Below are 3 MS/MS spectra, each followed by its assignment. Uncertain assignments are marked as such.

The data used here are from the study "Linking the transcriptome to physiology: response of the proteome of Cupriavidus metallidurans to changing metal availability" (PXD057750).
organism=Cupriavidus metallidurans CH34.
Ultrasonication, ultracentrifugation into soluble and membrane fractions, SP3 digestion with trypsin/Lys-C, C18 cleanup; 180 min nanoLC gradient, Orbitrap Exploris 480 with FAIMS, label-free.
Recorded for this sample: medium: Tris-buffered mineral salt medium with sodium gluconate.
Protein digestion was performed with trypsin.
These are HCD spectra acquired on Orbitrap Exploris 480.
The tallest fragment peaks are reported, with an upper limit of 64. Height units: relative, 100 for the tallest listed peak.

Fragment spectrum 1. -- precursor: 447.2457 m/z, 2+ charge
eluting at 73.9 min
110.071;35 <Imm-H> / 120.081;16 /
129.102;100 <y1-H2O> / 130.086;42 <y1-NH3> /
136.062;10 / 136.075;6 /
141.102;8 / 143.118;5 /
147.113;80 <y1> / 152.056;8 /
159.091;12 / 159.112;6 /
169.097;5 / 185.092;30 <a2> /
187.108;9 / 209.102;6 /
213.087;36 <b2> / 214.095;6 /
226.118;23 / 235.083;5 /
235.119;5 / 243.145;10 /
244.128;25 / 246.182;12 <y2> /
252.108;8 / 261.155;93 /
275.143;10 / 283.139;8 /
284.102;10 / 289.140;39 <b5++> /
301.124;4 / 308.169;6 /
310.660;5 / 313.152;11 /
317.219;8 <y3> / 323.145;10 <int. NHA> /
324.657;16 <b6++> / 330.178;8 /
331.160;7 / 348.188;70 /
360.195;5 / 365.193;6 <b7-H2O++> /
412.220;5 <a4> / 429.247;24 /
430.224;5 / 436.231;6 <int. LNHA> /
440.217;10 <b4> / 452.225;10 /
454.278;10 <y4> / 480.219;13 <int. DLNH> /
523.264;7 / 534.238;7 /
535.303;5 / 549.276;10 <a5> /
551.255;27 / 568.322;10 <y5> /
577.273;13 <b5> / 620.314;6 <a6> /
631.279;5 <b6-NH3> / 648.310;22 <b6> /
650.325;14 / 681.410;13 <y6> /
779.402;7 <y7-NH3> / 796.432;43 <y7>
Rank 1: PDLNHAVK, confident
Modified residues: none
Chemical formula: C39H64N12O12
Error: +0.2 ppm
Stretches of unproven order: none

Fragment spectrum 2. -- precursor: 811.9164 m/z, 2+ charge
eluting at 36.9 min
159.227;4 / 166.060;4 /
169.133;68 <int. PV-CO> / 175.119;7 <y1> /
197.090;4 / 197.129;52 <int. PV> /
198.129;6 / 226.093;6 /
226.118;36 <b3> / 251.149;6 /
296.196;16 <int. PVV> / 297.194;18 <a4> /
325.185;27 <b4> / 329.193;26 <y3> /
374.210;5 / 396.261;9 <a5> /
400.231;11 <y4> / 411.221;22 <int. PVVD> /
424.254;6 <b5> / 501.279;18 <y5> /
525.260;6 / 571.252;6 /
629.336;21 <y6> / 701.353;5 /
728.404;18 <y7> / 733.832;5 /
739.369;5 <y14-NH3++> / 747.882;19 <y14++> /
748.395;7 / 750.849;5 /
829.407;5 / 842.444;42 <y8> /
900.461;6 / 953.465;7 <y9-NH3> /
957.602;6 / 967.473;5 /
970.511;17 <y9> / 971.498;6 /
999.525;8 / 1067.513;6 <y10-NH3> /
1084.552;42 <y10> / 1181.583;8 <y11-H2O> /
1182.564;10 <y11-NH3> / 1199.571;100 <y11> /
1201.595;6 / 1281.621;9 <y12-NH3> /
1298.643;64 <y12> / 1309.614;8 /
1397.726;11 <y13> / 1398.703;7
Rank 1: GAPVVDNQNVQTAGPR, confident
Modified residues: none
Chemical formula: C67H111N23O24
Error: +0.6 ppm
Stretches of unproven order: G1-A2, G14-P15

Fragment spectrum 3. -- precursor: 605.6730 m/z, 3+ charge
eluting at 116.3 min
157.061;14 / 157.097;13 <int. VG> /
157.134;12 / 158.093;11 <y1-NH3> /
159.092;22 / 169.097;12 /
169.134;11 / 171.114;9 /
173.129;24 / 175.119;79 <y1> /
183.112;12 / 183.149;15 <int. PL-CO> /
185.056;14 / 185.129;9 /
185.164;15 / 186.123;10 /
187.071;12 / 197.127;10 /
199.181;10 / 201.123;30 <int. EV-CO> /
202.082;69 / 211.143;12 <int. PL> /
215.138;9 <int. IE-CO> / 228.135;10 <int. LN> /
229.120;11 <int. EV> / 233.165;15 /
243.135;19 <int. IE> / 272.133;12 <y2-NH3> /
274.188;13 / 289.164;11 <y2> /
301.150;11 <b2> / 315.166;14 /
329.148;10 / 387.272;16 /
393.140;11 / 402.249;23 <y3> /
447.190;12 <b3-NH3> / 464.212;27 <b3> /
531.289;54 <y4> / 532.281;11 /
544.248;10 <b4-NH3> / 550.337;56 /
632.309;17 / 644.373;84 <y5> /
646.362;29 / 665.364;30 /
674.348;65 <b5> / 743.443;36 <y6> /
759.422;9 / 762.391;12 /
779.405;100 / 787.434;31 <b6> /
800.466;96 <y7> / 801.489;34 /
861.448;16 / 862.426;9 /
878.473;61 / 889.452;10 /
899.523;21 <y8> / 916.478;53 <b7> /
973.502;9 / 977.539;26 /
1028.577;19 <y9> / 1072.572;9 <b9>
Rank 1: K[+57.0215]DYPLIEVGVLELNR, likely / [+57.0215]-KDYPLIEVGVLELNR, unlikely